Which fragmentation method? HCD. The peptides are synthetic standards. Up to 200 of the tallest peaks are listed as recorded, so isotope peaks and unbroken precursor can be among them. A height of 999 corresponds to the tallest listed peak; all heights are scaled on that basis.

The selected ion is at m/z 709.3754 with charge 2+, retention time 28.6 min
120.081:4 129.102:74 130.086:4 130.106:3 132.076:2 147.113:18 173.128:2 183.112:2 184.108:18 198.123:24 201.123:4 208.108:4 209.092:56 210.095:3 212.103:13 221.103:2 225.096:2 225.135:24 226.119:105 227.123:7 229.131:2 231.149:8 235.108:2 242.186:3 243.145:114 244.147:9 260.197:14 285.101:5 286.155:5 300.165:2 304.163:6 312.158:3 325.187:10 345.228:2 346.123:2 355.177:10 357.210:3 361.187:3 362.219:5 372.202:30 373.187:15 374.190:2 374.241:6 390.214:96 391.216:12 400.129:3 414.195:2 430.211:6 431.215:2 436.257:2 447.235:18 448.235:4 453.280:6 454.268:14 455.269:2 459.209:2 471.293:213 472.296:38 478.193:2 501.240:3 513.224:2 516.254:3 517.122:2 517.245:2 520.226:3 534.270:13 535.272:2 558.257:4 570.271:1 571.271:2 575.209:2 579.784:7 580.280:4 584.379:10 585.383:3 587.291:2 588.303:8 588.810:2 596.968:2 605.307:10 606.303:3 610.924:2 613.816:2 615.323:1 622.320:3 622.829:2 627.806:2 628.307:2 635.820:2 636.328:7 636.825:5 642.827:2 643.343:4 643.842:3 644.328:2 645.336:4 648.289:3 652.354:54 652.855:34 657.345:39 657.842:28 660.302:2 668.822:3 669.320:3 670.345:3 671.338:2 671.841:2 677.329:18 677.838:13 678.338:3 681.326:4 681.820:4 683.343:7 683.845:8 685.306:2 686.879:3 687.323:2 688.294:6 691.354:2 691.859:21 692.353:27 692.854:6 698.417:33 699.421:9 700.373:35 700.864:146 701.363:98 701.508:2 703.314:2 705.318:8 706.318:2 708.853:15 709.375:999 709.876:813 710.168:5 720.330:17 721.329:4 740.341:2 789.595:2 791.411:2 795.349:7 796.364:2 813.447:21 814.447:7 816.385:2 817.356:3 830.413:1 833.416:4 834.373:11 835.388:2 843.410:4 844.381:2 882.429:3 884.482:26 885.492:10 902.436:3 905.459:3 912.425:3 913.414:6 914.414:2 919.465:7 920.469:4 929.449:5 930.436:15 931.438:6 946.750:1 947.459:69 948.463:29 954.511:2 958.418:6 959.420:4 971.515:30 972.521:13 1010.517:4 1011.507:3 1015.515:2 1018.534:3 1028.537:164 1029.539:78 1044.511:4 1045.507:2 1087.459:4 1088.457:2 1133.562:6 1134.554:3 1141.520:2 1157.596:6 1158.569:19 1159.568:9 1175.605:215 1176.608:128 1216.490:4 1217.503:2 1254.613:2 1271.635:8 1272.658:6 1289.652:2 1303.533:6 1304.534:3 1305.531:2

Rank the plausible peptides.
NKFGSADNIPNLK (99%)

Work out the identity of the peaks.
  709.38 parent^2+
  709.88 parent^2+ isotope
  1175.61 y11
  471.29 y4
  1028.54 y10
  700.86 parent-NH3^2+
  1176.61 y11 isotope
  243.15 b2
  226.12 b2-NH3
  701.36 parent-NH3^2+ isotope
  390.21 b3
  1029.54 y10 isotope
  129.10 y1-H2O
  947.46 b9
  652.35 y12^2+
  472.30 y4 isotope
  700.37 parent-H2O^2+
  652.86 y12^2+ isotope
  698.42 y6
  971.52 y9
  372.20 b3-H2O
  948.46 b9 isotope
  884.48 y8
  225.14 b2-H2O
  813.45 y7
  447.24 b4
  184.11 int. PN-CO
  147.11 y1
  720.33 b7
  373.19 b3-NH3
  930.44 b9-NH3
  260.20 y2
  454.27 y4-NH3
  972.52 y9 isotope
  212.10 int. PN
  534.27 b5
  391.22 b3 isotope
  834.37 b8
  325.19 int. NIP
  885.49 y8 isotope
  584.38 y5
  605.31 b6
  699.42 y6 isotope
  244.15 b2 isotope
  1271.64 b12
  588.30 y11^2+
  919.47 a9
  636.33 b12^2+
  579.78 b11^2+
  814.45 y7 isotope
  227.12 b2-NH3 isotope
  1157.60 y11-H2O
  430.21 b4-NH3
  374.24 y3
  453.28 y4-H2O
  931.44 b9-NH3 isotope
  362.22 a3
  929.45 b9-H2O
  636.83 b12^2+ isotope
  130.09 y1-NH3
  1010.52 y10-H2O
  120.08 immonium F
  721.33 b7 isotope
  1044.51 b10
  580.28 b11^2+ isotope
  920.47 a9 isotope
  448.24 b4 isotope
  643.34 y12-H2O^2+
  643.84 y12-H2O^2+ isotope
  357.21 y3-NH3
  1011.51 y10-NH3
  516.25 b5-H2O
  130.11 y1-H2O isotope
  242.19 y2-H2O
  585.38 y5 isotope
  535.27 b5 isotope
  455.27 y4-NH3 isotope
  571.27 b11-NH3^2+
  588.81 y11^2+ isotope
  517.25 b5-NH3
  1045.51 b10 isotope
  1141.52 b11-NH3
  587.29 b6-H2O
  628.31 b12-NH3^2+ isotope
  374.19 b3-NH3 isotope
  431.22 b4-NH3 isotope
  1254.61 b12-NH3
  414.20 int. ADNI
  627.81 b12-NH3^2+